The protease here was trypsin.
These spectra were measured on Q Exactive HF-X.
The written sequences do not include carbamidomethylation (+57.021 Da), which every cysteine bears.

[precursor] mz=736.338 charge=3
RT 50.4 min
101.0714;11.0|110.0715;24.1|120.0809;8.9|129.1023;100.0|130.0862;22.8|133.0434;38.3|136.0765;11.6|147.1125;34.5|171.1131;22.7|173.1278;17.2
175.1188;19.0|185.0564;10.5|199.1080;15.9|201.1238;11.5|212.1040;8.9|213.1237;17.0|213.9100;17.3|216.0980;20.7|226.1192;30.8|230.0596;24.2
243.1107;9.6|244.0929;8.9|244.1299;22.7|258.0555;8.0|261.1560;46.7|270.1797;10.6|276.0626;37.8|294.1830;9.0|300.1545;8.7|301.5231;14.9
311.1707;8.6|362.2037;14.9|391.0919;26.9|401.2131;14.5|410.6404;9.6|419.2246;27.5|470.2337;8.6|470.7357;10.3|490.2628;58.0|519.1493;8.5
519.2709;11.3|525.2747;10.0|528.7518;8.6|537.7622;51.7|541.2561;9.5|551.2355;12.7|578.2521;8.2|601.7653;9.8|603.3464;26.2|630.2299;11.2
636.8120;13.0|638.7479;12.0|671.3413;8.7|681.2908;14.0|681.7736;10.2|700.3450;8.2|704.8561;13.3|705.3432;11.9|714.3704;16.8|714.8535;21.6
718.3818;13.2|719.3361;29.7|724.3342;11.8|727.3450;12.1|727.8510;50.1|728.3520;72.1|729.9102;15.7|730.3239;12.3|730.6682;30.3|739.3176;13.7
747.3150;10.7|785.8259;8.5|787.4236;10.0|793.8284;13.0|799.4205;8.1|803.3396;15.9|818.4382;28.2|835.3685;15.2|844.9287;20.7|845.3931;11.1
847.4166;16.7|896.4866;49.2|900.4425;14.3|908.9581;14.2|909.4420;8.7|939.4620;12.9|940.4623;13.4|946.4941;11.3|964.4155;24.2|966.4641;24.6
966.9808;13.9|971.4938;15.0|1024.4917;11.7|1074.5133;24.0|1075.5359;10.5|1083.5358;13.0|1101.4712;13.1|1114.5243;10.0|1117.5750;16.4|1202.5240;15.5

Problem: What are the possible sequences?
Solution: CDDQDDRGKGELSQIAGTNK [high, 99%]

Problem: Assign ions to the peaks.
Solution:
147.1125,y1 +K
261.1560,y2 +N
362.2037,y3 +T
419.2246,y4 +G
490.2628,y5 +A
603.3464,y6 +I
818.4382,y8 +SQ
1117.5750,y11 +GEL
729.9102,y14^2+ +RGK
787.4236,y15^2+ +D
844.9287,y16^2+ +D
908.9581,y17^2+ +Q
966.4641,y18^2+ +D
276.0626,b2 +CD
391.0919,b3 +D
519.1493,b4 +Q
638.7479,b11^2+
129.1023,y1-18
130.0862,y1-17
244.1299,y2-17
401.2131,y4-18
714.3704,y7-17
900.4425,y17-17^2+
258.0555,b2-18
630.2299,b11-17^2+
793.8284,b14-18^2+
133.0434,a1
730.3239,prec-18^3+
730.6682,prec-17^3+
300.1545,GEL internal
101.0714,immonium Q

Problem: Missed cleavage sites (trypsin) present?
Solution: Missed sites: 2, after R7 and K9.